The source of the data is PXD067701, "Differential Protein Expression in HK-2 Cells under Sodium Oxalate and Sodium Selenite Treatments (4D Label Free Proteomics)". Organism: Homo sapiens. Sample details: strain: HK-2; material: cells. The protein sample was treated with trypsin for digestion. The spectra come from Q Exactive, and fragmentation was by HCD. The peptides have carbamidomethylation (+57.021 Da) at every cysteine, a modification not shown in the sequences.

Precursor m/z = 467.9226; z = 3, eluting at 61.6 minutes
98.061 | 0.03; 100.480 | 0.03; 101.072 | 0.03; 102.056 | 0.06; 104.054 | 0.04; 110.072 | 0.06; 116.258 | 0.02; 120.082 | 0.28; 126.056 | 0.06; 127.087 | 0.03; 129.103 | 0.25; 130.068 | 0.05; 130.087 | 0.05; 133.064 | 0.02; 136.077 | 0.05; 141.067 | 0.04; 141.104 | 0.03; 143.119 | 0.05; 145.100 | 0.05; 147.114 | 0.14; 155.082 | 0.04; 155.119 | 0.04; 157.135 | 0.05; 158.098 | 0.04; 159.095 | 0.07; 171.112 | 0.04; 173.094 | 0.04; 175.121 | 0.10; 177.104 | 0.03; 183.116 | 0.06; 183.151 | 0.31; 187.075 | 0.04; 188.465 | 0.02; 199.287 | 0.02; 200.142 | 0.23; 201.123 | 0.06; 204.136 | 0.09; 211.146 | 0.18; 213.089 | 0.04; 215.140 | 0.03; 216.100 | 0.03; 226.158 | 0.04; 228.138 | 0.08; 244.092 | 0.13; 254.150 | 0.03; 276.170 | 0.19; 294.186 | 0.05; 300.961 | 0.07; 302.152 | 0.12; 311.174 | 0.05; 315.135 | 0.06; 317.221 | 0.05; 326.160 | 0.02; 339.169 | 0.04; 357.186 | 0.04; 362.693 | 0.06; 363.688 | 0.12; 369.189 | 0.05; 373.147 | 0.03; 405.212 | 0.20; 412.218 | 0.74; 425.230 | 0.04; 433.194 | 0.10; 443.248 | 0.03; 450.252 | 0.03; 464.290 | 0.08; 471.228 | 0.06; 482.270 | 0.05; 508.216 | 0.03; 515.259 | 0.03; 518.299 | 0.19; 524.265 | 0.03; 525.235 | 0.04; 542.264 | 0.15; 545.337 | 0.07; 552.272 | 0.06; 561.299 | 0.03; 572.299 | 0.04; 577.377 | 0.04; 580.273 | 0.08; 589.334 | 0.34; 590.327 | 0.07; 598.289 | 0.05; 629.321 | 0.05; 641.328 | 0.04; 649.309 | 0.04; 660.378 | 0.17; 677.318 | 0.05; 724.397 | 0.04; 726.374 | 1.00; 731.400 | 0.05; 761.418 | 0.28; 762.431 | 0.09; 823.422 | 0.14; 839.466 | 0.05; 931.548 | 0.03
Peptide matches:
  NIDQAVTAALETR	confident
Mods: none; Elemental formula: C58H100N18O22; Calculated monoisotopic mass: 1400.7260 Da; Share of listed intensity explained: 26%; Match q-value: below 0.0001; Order taken from the database: N1-I2, D3-Q4
Matched peaks:
* 175.121 = y1
* 276.170 = y2
* 405.212 = y3
* 518.299 = y4
* 589.334 = y5
* 660.378 = y6
* 761.418 = y7
* 931.548 = y9
* 228.138 = b2
* 471.228 = b4
* 542.264 = b5
* 641.328 = b6
* 572.299 = y5-NH3
* 525.235 = b5-NH3
* 200.142 = a2
* 315.135 = int. DQA
* 101.072 = imm(Q)
* 102.056 = imm(E)